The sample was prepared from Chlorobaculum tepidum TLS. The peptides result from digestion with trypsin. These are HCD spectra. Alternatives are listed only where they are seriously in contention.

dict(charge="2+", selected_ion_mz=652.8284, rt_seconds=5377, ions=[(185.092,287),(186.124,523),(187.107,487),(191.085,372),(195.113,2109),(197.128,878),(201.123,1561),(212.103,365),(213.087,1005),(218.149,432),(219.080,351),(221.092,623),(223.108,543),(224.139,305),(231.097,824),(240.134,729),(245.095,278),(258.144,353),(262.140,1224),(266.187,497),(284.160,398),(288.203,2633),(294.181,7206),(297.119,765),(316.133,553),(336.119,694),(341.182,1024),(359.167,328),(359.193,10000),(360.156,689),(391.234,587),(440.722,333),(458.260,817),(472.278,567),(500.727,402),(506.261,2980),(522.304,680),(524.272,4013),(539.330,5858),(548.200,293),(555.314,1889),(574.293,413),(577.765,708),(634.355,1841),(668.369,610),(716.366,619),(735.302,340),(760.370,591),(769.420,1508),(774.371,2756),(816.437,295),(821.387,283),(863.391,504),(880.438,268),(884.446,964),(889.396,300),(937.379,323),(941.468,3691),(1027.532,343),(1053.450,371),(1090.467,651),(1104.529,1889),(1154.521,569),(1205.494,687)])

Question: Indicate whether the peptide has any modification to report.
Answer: Nope.

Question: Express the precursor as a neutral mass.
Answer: With 1.00728 as the proton mass, (m/z − 1.00728) × 2 = 1303.642 Da.

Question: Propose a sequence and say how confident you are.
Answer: SLYGDTEPPGLR
Confidence: 0.99

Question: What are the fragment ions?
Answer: 201.123 (b2), 288.203 (y2), 336.119 (YGD internal), 522.304 (y5-17), 539.330 (y5), 668.369 (y6), 769.420 (y7), 884.446 (y8), 941.468 (y9), 1104.529 (y10)

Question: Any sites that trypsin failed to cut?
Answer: No missed sites.